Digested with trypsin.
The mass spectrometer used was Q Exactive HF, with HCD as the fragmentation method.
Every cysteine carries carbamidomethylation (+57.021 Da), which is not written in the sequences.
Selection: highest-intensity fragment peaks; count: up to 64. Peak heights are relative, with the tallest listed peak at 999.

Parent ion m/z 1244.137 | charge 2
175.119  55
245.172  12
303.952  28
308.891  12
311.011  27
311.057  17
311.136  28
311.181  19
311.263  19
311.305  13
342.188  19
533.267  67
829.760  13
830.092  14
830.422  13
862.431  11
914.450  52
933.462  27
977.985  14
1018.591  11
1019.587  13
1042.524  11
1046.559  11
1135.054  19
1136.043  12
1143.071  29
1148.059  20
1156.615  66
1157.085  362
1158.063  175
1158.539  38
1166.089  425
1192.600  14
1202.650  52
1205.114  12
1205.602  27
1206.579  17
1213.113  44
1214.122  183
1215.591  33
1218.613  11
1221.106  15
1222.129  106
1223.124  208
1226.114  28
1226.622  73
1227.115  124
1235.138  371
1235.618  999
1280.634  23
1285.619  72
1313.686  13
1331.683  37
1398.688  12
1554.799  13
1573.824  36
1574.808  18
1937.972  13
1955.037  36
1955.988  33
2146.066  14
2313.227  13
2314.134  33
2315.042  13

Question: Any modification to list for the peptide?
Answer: No, there is none to report.

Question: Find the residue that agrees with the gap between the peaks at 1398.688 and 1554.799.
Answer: Difference 156.111, in line with arginine (R) (residue mass 156.101).

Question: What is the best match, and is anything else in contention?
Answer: {"RANLMQAEIEELRASLEQTER": "99%"}

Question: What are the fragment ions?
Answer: 1235.618 = prec-17^2; 1166.089 = y20^2; 1235.138 = prec-18^2; 1157.085 = b20^2; 1285.619 = b11; 533.267 = y4; 175.119 = y1; 914.450 = b8; 1202.650 = y10; 1331.683 = y11; 1573.824 = y13; 1955.037 = b17; 2314.134 = y20-17; 933.462 = y8; 1148.059 = b20-18^2; 342.188 = b3; 977.985 = b17^2; 2146.066 = y18; 1554.799 = b13; 1937.972 = b17-17; 1313.686 = y11-18; 1398.688 = b12; 862.431 = y7

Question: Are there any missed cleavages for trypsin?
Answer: Cleavage did not occur after R1 and R13; the total is 2.

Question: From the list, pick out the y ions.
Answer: y1, y4, y7, y8, y10, y11, y13, y18 and y20.

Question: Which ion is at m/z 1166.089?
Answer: The identity of the m/z 1166.089 peak is y20^2: the last 20 residues (ANLMQAEIEELRASLEQTER), charge 2+.

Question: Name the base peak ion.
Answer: The peak at m/z 1235.618 is assigned to prec-17^2, which represents the whole peptide after loss of ammonia.